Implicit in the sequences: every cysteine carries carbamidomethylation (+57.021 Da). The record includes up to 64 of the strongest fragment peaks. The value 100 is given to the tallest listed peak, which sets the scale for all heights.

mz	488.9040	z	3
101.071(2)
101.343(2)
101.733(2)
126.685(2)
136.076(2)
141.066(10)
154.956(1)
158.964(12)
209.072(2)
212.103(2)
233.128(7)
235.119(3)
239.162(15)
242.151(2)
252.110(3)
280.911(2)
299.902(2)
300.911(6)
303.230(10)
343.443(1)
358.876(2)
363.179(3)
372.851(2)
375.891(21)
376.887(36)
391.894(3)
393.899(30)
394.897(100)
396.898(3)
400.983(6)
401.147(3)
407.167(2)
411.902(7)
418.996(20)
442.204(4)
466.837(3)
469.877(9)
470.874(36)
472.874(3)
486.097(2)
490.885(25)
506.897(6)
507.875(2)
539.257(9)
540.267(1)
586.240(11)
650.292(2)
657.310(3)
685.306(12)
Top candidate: NHGGYGVIQPHQAS
ID confidence: fairly high, 90%
Modified residues: none
Molecular formula: C63H93N21O20
Monoisotopic mass: 1463.6906 Da
Error: -0.3 ppm
Intensity explained: 10%
Cleavages seen: 5 of 13
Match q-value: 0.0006
Source protein: Ribosome hibernation promotion factor (hpf, P74518)
Location: 178-191
Organism: Synechocystis sp.
Residues whose order the peaks leave open: N1-H2, G3-G6, I8-Q9, H11-S14
Peak labels: 101.071 is imm. Q | 136.076 is imm. Y | 252.110 is b2 | 442.204 is y4 | 539.257 is y5 | 586.240 is b6 | 650.292 is y6-NH3 | 657.310 is a7 | 685.306 is b7

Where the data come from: The sample under study is from Synechocystis sp. PCC 6803. Recorded for this sample: strain: FLAG-ChlG/ΔchlG/ΔhliC; genotype: FLAG-tagged ChlG, chlG deletion, hliC knockout; material: thylakoid membranes; treatment: high light (300 µmol photons m-2 s-1); time: 2 h high light; medium: BG11; extract: anti-FLAG pulldown of FLAG-ChlG complexes. Proteolysis was carried out with trypsin. Instrument = Q Exactive HF.